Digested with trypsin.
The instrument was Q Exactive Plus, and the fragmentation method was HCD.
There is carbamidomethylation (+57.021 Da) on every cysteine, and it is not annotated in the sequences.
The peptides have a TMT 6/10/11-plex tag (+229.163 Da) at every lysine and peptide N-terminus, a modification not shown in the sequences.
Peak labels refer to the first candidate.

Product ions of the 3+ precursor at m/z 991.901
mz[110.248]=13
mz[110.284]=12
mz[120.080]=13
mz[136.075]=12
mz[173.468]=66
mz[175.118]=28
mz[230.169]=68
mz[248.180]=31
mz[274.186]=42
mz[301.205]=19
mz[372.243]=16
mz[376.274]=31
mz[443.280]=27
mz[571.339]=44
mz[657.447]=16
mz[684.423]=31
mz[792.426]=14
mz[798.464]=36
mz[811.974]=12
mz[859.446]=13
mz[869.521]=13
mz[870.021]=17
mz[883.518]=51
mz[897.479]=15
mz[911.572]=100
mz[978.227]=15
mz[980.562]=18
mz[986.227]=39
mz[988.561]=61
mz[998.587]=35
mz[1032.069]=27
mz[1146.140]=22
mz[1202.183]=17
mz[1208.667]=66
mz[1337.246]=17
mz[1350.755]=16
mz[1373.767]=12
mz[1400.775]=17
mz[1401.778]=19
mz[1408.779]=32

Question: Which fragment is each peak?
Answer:
F immonium: 120.080
y_1: 175.118
tag ion: 230.169
y_2: 274.186
b_1: 301.205
b_2: 372.243
b_3: 443.280
b_4: 571.339
b_5: 684.423
b_6: 798.464
y_12^2: 811.974
b_13^2: 883.518
y_7: 897.479
b_8-H2O: 980.562
precursor-NH3^3: 986.227
y_15^2: 988.561
b_8: 998.587
y_16^2: 1032.069
y_19^2: 1202.183
y_10: 1208.667
y_22^2: 1337.246
b_21^2: 1350.755
b_12: 1408.779

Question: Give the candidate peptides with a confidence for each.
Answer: AAAQINLSPQQGKPLTFSFIEVR
Confidence in the match: 99%
Lower-ranked matches: none in contention

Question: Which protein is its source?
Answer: glutaminase (CTHT_0037180, G0S7W0, Chaetomium thermophilum), residues 26 to 48.

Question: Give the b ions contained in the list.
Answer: b1, b2, b3, b4, b5, b6, b8, b12, b13 and b21.

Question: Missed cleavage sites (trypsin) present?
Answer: Count: 0.

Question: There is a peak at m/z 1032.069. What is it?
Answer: The ion y_16^2 accounts for m/z 1032.069: the last 16 residues (SPQQGKPLTFSFIEVR), charge 2+.